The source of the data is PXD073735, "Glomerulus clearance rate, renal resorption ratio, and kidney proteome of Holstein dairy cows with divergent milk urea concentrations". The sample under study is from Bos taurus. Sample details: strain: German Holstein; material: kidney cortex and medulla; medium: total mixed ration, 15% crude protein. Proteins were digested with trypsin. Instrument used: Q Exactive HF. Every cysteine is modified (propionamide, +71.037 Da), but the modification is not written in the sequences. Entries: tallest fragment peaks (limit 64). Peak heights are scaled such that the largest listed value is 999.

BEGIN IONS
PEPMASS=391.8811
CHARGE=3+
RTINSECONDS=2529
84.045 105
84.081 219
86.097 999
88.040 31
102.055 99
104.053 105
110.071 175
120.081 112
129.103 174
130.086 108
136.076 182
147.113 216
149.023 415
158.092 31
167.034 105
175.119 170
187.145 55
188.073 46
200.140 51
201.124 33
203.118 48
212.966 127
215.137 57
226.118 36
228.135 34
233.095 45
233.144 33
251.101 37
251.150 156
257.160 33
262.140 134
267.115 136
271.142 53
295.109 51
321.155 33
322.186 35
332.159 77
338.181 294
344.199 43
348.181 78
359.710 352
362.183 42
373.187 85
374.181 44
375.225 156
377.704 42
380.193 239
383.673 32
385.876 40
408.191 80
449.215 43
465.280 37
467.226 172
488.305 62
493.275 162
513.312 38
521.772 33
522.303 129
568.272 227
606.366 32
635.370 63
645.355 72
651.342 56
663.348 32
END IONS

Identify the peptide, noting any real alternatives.
1. LHELLTEYR | very strong

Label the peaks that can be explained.
Imm-E-H2O (84.045), Imm-L/I (86.097), Imm-E (102.055), Imm-H (110.071), Imm-Y (136.076), y1-NH3 (158.092), y1 (175.119), int LT-CO (187.145), int LT (215.137), b2 (251.150), y2-NH3 (321.155), y2 (338.181), b3-H2O (362.183), b3 (380.193), precursor-H2O+++ (385.876), y3-H2O (449.215), a4 (465.280), y3 (467.226), b4 (493.275), y8-H2O++ (521.772), y4 (568.272), b5 (606.366), y5-H2O (663.348)

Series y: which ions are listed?
y1, y2, y3 and y4.